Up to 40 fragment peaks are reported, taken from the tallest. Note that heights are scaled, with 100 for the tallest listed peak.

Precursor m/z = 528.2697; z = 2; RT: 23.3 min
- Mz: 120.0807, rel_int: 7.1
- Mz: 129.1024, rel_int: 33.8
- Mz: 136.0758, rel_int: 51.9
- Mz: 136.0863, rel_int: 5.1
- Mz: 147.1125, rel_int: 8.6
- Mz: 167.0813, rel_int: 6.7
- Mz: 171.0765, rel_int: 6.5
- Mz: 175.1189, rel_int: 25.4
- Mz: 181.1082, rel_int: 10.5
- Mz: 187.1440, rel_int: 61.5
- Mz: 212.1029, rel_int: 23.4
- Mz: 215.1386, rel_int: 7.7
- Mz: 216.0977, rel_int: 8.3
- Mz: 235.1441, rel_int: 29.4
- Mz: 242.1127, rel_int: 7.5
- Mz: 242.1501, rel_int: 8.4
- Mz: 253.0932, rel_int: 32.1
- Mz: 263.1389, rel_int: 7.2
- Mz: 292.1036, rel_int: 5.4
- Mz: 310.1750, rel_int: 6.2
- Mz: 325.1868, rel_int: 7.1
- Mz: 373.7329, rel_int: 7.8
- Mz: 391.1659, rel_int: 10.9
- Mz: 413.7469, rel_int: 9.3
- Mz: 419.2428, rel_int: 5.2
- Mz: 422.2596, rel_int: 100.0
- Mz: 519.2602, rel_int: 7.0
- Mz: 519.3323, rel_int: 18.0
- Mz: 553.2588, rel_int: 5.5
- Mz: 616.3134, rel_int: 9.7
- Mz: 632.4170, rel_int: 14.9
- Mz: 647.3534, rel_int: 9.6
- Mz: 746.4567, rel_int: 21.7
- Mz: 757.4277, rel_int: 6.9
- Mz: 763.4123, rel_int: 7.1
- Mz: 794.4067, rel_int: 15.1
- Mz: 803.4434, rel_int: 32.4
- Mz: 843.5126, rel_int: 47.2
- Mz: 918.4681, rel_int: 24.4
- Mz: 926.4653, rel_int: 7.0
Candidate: HDGVVEMIR (0.99)
Mods: none
Chemical formula: C44H74N14O14S
Precursor mass error: +1.8 ppm
Explained intensity: 20%
Species: Mus musculus
Cleavage: one end was not made by the enzyme
Residues whose order the peaks leave open: G3-V4, V5-E6, M7-I8
Fragment ions:
803.4434  y7
253.0932  b2
175.1189  y1
918.4681  y8
647.3534  y5
519.2602  precursor-H2O²⁺
292.1036  b3-H2O
419.2428  y3

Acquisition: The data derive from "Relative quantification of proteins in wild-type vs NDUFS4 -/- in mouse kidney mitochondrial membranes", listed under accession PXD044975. The sample was taken from Mus musculus. The sample: material: kidney mitochondrial membranes; genotype: wild type; health: healthy; time: age 4-5 weeks. The protein sample was treated with trypsin for digestion. Acquisition: HCD on Q Exactive HF.